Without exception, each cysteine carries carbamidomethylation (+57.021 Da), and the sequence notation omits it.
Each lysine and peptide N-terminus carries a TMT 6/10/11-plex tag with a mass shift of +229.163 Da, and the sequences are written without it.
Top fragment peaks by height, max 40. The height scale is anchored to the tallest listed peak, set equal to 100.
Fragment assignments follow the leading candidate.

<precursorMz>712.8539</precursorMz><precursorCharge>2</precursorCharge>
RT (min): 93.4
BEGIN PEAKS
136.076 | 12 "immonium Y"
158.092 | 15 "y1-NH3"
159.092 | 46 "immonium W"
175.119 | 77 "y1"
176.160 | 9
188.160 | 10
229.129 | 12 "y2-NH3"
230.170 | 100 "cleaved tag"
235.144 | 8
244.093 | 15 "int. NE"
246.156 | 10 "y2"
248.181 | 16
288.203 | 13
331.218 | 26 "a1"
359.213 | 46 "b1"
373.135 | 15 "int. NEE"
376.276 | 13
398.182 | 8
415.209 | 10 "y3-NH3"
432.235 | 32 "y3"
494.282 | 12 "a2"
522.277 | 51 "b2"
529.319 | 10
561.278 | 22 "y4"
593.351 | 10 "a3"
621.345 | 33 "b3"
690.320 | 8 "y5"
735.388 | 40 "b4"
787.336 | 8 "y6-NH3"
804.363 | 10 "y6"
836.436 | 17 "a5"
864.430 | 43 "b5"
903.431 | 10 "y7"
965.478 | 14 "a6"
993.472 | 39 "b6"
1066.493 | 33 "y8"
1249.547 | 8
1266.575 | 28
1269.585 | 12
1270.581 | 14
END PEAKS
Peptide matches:
1. EYVNEEWAR (confident)
PTMs: only the fixed ones
Chemical formula: C61[13C]4H94N15[15N]O20
Precursor mass error: -0.2 ppm
Bond coverage: 8 of 8
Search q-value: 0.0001
From protein: SH3 domain containing 19 (SH3D19, A0A4X1SLU5)
Order taken from the database: none

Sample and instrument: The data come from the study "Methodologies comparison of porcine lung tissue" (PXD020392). Sample: Sus scrofa domesticus. Conditions of this sample: material: lung tissue; tmt mix: control and hydrogen sulfide inhalation lung samples; fraction: fraction 4. The peptides come from proteins digested with trypsin. Acquisition: HCD on Orbitrap Fusion Lumos.